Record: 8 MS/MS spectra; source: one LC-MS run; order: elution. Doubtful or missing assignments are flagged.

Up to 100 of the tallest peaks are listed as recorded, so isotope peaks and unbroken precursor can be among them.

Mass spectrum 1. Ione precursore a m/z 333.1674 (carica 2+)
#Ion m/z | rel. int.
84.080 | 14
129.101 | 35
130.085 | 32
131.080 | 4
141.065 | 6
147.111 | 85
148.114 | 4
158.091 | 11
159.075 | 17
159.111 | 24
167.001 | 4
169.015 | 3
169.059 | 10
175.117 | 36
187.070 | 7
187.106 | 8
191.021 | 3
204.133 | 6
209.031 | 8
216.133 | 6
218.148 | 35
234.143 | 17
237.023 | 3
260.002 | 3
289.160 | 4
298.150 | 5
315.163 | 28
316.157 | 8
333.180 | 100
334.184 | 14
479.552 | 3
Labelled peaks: none made
Call: unknown

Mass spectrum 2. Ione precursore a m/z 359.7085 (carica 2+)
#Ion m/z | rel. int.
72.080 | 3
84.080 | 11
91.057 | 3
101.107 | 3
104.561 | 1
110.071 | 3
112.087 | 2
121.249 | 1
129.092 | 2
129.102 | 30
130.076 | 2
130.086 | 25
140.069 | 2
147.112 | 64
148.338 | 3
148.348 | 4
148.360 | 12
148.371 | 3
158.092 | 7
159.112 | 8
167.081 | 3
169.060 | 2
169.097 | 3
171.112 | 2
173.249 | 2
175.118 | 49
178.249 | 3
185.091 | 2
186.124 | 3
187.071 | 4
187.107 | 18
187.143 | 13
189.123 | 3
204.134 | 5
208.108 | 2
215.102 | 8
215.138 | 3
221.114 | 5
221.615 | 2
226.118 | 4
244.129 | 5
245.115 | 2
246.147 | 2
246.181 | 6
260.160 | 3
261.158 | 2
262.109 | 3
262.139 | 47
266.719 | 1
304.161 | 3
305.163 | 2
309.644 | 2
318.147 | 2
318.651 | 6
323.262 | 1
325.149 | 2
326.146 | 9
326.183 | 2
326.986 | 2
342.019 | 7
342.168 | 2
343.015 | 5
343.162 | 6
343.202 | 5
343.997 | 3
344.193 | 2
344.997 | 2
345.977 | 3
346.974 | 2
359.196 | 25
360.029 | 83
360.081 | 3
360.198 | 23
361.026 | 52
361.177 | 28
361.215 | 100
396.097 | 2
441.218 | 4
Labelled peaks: none made
Call: no confident match

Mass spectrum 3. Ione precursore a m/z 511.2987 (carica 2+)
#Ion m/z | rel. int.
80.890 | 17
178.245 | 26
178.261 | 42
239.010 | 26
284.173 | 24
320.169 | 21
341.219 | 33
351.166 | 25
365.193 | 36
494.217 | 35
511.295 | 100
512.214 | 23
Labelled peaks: none made
Call: no peptide assigned

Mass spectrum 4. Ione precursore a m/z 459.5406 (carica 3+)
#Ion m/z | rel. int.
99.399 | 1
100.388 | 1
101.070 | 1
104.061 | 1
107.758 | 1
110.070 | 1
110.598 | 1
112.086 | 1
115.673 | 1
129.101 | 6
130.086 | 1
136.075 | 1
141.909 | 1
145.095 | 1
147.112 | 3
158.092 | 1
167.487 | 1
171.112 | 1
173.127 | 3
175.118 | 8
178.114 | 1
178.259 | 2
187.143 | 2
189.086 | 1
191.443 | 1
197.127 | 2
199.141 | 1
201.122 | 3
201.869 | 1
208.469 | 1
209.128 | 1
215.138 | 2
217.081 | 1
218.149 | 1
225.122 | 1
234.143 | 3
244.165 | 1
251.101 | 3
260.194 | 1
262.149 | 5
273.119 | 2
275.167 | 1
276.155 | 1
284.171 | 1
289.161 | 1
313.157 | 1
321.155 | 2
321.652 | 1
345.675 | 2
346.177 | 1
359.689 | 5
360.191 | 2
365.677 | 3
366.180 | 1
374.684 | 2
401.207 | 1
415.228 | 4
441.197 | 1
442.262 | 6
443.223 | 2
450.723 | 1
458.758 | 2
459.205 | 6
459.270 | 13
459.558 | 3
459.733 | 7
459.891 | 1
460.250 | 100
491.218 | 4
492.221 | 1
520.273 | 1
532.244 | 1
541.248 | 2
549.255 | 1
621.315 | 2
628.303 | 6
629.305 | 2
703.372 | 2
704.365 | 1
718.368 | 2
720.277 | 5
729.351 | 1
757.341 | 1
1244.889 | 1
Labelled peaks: none made
Call: not identified

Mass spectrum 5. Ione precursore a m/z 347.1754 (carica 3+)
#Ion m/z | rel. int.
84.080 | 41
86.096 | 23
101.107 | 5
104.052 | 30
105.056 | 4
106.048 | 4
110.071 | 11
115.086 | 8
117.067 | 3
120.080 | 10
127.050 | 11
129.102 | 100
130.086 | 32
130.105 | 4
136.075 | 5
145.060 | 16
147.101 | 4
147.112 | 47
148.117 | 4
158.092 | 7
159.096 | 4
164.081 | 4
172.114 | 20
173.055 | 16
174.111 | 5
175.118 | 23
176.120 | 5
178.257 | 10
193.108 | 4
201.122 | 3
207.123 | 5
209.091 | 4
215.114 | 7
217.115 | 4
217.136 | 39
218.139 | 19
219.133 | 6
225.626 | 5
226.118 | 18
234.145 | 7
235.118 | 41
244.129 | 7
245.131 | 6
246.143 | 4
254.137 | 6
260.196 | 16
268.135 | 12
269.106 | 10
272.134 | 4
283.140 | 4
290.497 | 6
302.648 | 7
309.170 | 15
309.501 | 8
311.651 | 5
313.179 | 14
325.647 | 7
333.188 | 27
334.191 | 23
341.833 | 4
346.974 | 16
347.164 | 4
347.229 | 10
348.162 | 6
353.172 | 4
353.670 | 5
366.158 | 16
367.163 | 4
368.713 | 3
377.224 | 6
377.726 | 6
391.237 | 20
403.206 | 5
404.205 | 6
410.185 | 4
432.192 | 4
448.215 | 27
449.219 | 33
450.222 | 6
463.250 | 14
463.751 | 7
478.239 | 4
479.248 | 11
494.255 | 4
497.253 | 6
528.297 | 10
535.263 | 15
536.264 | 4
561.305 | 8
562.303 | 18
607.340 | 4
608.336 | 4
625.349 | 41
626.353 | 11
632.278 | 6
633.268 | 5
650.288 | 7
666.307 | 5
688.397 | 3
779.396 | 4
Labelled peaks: none made
Call: unassigned

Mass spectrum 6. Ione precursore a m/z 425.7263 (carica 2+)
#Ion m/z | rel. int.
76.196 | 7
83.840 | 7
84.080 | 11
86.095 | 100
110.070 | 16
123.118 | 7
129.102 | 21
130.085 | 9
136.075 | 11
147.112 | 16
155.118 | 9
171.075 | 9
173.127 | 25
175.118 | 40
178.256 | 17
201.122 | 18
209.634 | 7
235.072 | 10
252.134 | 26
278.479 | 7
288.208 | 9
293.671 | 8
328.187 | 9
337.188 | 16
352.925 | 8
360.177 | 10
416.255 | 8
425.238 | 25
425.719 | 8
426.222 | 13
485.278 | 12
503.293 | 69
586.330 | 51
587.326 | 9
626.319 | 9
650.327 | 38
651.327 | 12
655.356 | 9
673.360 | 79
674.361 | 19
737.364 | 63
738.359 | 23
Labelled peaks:
86.10: imm L/I
673.36: y6-64
503.29: y4
737.36: y6
586.33: y5-64
175.12: y1
650.33: y5
173.13: a2
674.36: y6-64 iso1
201.12: b2
651.33: y5 iso1
485.28: y4-18
360.18: y6-18^2
235.07: internal-SM(ox)
416.26: y3
Call: LSM(ox)SQLR (probable)
PTMs: oxidation on M3 | Formula: C34H63N11O12S | Intensity explained: 63%

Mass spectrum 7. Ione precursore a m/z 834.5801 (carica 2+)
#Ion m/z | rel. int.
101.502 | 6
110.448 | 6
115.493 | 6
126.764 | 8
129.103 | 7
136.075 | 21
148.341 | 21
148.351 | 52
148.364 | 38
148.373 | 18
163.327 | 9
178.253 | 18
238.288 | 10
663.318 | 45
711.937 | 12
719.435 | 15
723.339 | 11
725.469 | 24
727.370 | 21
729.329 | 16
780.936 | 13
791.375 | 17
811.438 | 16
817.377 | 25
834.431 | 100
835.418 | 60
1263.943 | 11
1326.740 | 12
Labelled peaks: none made
Call: not identified

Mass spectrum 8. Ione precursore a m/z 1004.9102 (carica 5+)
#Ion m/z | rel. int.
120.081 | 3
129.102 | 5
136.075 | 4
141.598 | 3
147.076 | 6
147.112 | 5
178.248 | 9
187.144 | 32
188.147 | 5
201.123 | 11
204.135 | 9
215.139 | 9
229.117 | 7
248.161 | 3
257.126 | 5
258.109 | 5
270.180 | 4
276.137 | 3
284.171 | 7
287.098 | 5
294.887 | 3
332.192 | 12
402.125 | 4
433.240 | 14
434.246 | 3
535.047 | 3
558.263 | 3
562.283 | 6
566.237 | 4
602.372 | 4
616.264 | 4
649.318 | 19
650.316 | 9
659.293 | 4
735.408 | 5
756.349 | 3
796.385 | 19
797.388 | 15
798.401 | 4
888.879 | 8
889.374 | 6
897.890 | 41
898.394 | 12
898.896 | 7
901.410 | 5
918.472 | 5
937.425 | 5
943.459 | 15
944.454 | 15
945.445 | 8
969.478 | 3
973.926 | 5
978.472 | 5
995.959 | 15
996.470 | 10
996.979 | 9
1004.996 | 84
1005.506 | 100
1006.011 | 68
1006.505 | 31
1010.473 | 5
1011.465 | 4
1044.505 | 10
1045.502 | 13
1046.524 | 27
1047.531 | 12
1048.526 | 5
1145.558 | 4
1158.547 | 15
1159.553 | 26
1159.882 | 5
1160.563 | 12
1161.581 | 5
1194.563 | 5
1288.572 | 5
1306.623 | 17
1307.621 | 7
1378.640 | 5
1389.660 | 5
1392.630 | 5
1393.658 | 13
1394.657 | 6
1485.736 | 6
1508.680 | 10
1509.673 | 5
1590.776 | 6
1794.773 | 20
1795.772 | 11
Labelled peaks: none made
Call: no confident match

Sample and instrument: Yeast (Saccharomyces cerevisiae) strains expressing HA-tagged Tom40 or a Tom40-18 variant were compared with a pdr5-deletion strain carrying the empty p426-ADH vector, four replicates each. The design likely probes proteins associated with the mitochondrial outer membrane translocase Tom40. Digestion of the proteins employed trypsin. Frag. method: HCD.